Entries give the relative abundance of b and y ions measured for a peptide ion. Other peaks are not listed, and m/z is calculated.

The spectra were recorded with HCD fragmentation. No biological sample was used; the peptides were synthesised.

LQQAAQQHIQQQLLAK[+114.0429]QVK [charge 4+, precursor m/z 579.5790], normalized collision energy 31
x=147.113 y=170 y1
x=242.150 y=590 b2
x=246.181 y=70 y2
x=344.211 y=80 y5++
x=370.208 y=100 b3
x=374.240 y=100 y3
x=400.753 y=160 y6++
x=441.246 y=90 b4
x=453.233 y=90 b8++
x=457.295 y=30 y7++
x=509.775 y=60 b9++
x=512.283 y=40 b5
x=573.804 y=270 b10++
x=616.378 y=320 y4
x=637.834 y=280 b11++
x=649.369 y=50 y16+++
x=687.415 y=1000 y5
x=692.055 y=40 y17+++
x=701.863 y=330 b12++
x=705.925 y=30 y11++
x=774.454 y=60 y12++
x=800.499 y=940 y6
x=838.484 y=40 y13++
x=902.513 y=40 y14++
x=905.459 y=70 b8
x=913.583 y=300 y7
x=938.032 y=120 y15++
x=973.550 y=90 y16++
x=1018.543 y=30 b9
x=1041.641 y=50 y8
x=1146.601 y=50 b10
x=1169.700 y=40 y9
x=1297.759 y=20 y10

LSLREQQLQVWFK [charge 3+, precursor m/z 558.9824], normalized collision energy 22
x=147.113 y=77 y1
x=201.123 y=269 b2
x=294.181 y=77 y2
x=364.208 y=77 b6++
x=410.739 y=77 y6++
x=428.238 y=461 b7++
x=480.261 y=154 y3
x=484.780 y=192 b8++
x=548.809 y=192 b9++
x=579.329 y=269 y4
x=598.343 y=115 b10++
x=681.370 y=154 y10++
x=691.383 y=77 b11++
x=707.388 y=539 y5
x=727.410 y=77 b6
x=737.912 y=885 y11++
x=764.917 y=38 b12++
x=781.428 y=1000 y12++
x=820.472 y=308 y6
x=855.468 y=231 b7
x=948.530 y=38 y7
x=968.552 y=38 b8

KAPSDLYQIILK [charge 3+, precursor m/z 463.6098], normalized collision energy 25
x=147.113 y=200 y1
x=200.139 y=30 b2
x=243.686 y=20 y4++
x=250.129 y=10 b5++
x=260.197 y=250 y2
x=306.671 y=20 b6++
x=307.715 y=40 y5++
x=373.281 y=220 y3
x=384.224 y=20 b4
x=388.203 y=70 b7++
x=389.247 y=200 y6++
x=445.789 y=20 y7++
x=452.232 y=80 b8++
x=486.365 y=490 y4
x=499.251 y=870 b5
x=508.774 y=50 b9++
x=565.316 y=10 b10++
x=612.335 y=1000 b6
x=614.424 y=830 y5
x=775.398 y=160 b7
x=777.487 y=560 y6
x=890.571 y=20 y7
x=903.457 y=120 b8
x=1016.541 y=70 b9
x=1129.625 y=20 b10

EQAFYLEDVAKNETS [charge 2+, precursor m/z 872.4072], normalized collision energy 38
x=106.050 y=53 y1
x=207.098 y=158 y2
x=258.108 y=1000 b2
x=329.146 y=737 b3
x=450.183 y=53 y4
x=476.214 y=79 b4
x=553.272 y=53 y10++
x=578.278 y=421 y5
x=649.315 y=184 y6
x=748.384 y=53 y7
x=863.411 y=53 y8
x=992.453 y=26 y9

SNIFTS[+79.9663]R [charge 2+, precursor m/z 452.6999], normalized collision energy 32
x=175.119 y=150 y1
x=202.082 y=1000 b2
x=315.166 y=60 b3
x=342.117 y=20 y2
x=443.165 y=40 y3
x=590.233 y=150 y4
x=703.317 y=50 y5

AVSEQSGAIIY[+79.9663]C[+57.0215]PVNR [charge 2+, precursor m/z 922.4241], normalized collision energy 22
x=175.119 y=40 y1
x=289.162 y=130 y2
x=387.187 y=40 b4
x=485.283 y=370 y4
x=515.246 y=180 b5
x=602.278 y=180 b6
x=645.314 y=550 y5
x=659.299 y=70 b7
x=729.334 y=130 y12++
x=730.337 y=390 b8
x=837.371 y=300 y14++
x=843.421 y=610 b9
x=888.343 y=800 y6
x=956.505 y=290 b10
x=1001.427 y=1000 y7
x=1114.511 y=530 y8
x=1185.549 y=180 y9
x=1199.534 y=230 b11
x=1242.570 y=290 y10
x=1329.602 y=290 y11
x=1359.565 y=130 b12
x=1555.686 y=50 b14

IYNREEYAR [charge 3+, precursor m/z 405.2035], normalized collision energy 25
x=175.119 y=20 y1
x=277.155 y=10 b2
x=409.219 y=20 y3
x=412.206 y=10 y6++
x=469.228 y=420 y7++
x=538.262 y=10 y4
x=550.760 y=1000 y8++

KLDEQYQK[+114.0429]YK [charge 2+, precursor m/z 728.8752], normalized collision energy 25
x=147.113 y=190 y1
x=242.186 y=260 b2
x=310.176 y=360 y2
x=357.213 y=340 b3
x=486.256 y=120 b4
x=552.314 y=250 y3
x=574.291 y=140 b8++
x=655.822 y=170 b9++
x=664.828 y=260 y9++
x=680.373 y=240 y4
x=777.378 y=190 b6
x=843.436 y=420 y5
x=905.436 y=230 b7
x=971.495 y=250 y6
x=1100.537 y=420 y7
x=1147.574 y=370 b8
x=1215.564 y=1000 y8
x=1310.638 y=170 b9
x=1328.648 y=600 y9

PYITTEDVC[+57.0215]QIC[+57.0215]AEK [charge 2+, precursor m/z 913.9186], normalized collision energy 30
x=147.113 y=50 y1
x=261.123 y=1000 b2
x=347.193 y=50 y3
x=374.207 y=260 b3
x=475.255 y=120 b4
x=507.223 y=310 y4
x=620.307 y=100 y5
x=748.366 y=40 y6
x=820.372 y=100 b7
x=908.396 y=180 y7
x=1007.465 y=140 y8
x=1122.492 y=190 y9
x=1251.534 y=190 y10
x=1352.582 y=190 y11
x=1453.630 y=350 y12
x=1566.714 y=180 y13

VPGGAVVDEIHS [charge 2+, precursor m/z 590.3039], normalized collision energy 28
x=197.128 y=50 b2
x=243.109 y=110 y2
x=254.150 y=10 b3
x=311.171 y=10 b4
x=356.193 y=40 y3
x=382.208 y=90 b5
x=481.277 y=60 b6
x=485.235 y=20 y4
x=537.783 y=100 b11++
x=540.770 y=1000 y11++
x=580.345 y=10 b7
x=600.262 y=50 y5
x=695.372 y=10 b8
x=699.331 y=90 y6
x=798.399 y=50 y7
x=824.415 y=30 b9
x=869.436 y=20 y8
x=926.458 y=30 y9
x=937.499 y=50 b10
x=983.479 y=140 y10
x=1080.532 y=30 y11

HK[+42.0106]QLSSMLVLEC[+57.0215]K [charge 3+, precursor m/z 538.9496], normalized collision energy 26
x=147.113 y=40 y1
x=275.139 y=20 y4++
x=275.161 y=30 b4++
x=307.143 y=300 y2
x=308.172 y=20 b2
x=318.677 y=100 b5++
x=324.673 y=140 y5++
x=362.193 y=20 b6++
x=381.215 y=60 y6++
x=427.713 y=70 b7++
x=436.186 y=230 y3
x=484.255 y=170 b8++
x=533.789 y=120 b9++
x=549.270 y=840 y4
x=636.346 y=130 b5
x=648.339 y=1000 y5
x=723.378 y=450 b6
x=761.423 y=570 y6
x=854.419 y=630 b7
x=892.463 y=120 y7
x=967.503 y=420 b8
x=979.495 y=150 y8
x=1066.527 y=100 y9